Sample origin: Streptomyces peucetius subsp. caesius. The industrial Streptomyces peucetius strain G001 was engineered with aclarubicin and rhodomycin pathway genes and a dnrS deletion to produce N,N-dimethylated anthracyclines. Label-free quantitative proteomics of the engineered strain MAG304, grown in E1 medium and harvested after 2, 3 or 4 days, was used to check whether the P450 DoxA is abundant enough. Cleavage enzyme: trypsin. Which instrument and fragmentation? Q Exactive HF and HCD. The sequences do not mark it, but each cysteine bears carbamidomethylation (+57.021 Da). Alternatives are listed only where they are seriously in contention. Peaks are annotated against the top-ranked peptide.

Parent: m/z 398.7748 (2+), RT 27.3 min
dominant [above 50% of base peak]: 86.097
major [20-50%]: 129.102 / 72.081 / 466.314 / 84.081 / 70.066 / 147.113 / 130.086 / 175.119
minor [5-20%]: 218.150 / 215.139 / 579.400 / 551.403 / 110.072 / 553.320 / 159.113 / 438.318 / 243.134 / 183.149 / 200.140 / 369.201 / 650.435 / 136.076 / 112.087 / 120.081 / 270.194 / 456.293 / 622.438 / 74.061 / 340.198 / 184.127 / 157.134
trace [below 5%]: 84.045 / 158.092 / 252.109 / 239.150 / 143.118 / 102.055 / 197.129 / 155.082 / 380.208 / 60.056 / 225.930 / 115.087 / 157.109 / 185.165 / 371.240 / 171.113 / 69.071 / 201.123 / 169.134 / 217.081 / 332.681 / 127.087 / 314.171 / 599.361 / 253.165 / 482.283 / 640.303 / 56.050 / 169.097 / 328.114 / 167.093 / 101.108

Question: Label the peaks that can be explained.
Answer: imm P at 70.066, imm V at 72.081, imm K-NH3 at 84.081, imm L/I at 86.097, imm K at 101.108, imm R-NH3 at 112.087, y_1-H2O at 129.102, y_1-NH3 at 130.086, y_1 at 147.113, int(PV-CO) at 169.134, int(PV) at 197.129, y_2-H2O at 200.140, y_2-NH3 at 201.123, y_2 at 218.150, b_2-NH3 at 253.165, b_2 at 270.194, a_4 at 438.318, b_4 at 466.314, a_5 at 551.403, b_5 at 579.400, a_6 at 622.438, b_6 at 650.435

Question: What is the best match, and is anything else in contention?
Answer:
  RLPVIAK (prob. 98%)

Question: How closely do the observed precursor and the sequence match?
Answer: We calculate m/z 398.7738, so the error is +2.5 ppm.

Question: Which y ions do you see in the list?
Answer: y1 and y2.

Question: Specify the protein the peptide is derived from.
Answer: Pyruvate kinase (pyk, A0ABY6I6S0), residues 211 to 217.